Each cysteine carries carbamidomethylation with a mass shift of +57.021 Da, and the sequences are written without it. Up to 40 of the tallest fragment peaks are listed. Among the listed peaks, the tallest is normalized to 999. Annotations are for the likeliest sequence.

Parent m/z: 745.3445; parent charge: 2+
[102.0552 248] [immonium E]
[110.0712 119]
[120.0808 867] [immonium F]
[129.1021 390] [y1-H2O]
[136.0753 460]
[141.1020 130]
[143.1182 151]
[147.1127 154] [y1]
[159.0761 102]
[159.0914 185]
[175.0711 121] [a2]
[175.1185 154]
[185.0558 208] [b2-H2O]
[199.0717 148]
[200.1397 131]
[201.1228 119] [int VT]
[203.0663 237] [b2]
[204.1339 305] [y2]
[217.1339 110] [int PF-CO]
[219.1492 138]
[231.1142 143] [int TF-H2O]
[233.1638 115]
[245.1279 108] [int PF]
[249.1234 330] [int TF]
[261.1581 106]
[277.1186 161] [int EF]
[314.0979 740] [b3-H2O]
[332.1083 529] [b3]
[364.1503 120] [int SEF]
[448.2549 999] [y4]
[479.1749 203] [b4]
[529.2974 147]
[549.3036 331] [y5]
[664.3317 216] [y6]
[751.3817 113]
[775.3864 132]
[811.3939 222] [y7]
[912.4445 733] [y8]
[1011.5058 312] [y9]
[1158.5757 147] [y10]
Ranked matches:
- DSEFVTFDTPFGK	0.99
Theoretical neutral mass: 1488.6773 Da | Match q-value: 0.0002 | Protein's organism: Equus caballus | Precursor neutral mass: 1488.674 Da | Order taken from the database: D1-S2, P10-F11

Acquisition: The biological material was derived from Equus caballus. Experimental condition: material: embryo (conceptus). Proteolysis: trypsin. Instrument = Q Exactive HF; fragmentation = HCD.